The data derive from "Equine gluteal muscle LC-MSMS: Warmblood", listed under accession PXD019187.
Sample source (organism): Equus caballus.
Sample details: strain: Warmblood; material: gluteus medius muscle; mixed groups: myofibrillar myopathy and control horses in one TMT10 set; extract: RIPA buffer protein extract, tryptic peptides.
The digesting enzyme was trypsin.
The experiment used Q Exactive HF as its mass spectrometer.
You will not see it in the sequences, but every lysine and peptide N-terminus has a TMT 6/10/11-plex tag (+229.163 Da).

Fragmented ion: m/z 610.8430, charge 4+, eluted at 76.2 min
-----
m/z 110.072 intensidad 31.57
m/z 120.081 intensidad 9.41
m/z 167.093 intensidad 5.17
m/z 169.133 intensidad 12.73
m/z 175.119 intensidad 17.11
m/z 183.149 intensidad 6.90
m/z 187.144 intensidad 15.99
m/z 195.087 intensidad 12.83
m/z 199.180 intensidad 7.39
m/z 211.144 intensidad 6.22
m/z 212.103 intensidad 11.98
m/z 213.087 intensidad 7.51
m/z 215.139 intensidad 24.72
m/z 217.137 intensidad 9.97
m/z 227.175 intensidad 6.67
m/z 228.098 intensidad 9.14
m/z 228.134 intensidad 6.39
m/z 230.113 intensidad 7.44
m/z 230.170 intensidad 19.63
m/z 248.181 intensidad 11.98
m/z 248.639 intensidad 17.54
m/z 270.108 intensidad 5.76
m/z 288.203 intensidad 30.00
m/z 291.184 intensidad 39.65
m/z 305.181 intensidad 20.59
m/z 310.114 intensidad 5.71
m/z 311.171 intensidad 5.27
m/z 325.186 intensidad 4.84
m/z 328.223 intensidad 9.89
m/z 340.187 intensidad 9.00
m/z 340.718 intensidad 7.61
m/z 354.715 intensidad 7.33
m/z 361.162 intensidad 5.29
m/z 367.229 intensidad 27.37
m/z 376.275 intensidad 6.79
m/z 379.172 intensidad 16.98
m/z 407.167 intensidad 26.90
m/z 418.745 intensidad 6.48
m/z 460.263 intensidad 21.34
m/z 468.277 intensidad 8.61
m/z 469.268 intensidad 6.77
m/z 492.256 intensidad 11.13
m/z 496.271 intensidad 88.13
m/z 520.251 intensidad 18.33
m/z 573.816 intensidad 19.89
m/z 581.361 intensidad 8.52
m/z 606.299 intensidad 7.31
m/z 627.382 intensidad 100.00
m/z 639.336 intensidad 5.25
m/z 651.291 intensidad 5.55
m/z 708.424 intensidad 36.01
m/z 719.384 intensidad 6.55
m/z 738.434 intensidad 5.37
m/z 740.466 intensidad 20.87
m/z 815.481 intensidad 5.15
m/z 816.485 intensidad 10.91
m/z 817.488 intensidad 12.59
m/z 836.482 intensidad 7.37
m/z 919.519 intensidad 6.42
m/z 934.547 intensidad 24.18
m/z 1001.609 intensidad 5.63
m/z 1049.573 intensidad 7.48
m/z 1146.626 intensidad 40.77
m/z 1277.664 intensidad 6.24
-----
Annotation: 175.119 [y1], 288.203 [y2], 627.382 [y5], 740.466 [y6], 934.547 [y8], 1049.573 [y9], 1146.626 [y10], 573.816 [y10^2], 1277.664 [y11], 639.336 [y11^2], 367.229 [b1], 496.271 [b2], 248.639 [b2^2], 305.181 [b3^2], 708.424 [b4], 354.715 [b4^2], 836.482 [b5], 418.745 [b5^2], 469.268 [b6^2], 919.519 [b6-H2O], 460.263 [b6-H2O^2], 468.277 [a2], 581.361 [a3], 167.093 [internal-GH-CO], 183.149 [internal-IP-CO], 187.144 [internal-TL-CO], 195.087 [internal-GH], 199.180 [internal-LL-CO], 211.144 [internal-IP], 212.103 [internal-QT-H2O], 213.087 [internal-PD], 215.139 [internal-TL], 227.175 [internal-LL], 228.134 [internal-VQ], 230.113 [internal-QT], 270.108 [internal-PDG], 310.114 [internal-DGH], 328.223 [internal-TLL], 340.187 [internal-PLE], 407.167 [internal-PDGH], 520.251 [internal-PDGHI], 110.072 [immonium H], 230.170 [tag ion]
Candidate: HEIVQTLLMPDGHIPLEIR 0.99
Molecular formula: C107[13C]4H183N28[15N]O30S
Calculated monoisotopic mass: 2439.3511 Da
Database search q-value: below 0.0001
Species: Equus caballus
Neutral mass: 2439.343 Da